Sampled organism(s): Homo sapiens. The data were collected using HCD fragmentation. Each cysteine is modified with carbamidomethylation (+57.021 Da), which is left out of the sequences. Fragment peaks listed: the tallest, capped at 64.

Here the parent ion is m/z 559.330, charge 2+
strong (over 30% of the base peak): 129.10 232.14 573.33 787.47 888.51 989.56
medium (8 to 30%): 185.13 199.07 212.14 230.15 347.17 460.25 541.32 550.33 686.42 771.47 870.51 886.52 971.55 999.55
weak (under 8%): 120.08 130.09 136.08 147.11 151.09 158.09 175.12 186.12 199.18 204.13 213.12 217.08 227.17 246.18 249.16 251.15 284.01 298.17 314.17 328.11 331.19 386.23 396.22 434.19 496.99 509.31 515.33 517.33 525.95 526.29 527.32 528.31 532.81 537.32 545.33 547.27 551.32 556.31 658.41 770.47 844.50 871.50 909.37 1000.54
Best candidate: KTTTILLDGR - 99%
Elemental formula: C48H88N14O16; Neutral mass: 1116.645 Da
Fragment assignments:
* 158.09 = y1-NH3
* 175.12 = y1
* 199.18 = int IL-CO
* 212.14 = b2-H2O
* 213.12 = b2-NH3
* 227.17 = int IL
* 230.15 = b2
* 232.14 = y2
* 314.17 = b3-NH3
* 331.19 = b3
* 347.17 = y3
* 460.25 = y4
* 517.33 = a5
* 527.32 = b5-H2O
* 545.33 = b5
* 550.33 = p-H2O 2+
* 556.31 = y5-NH3
* 573.33 = y5
* 658.41 = b6
* 686.42 = y6
* 787.47 = y7
* 870.51 = y8-H2O
* 886.52 = b8
* 888.51 = y8
* 971.55 = y9-H2O
* 989.56 = y9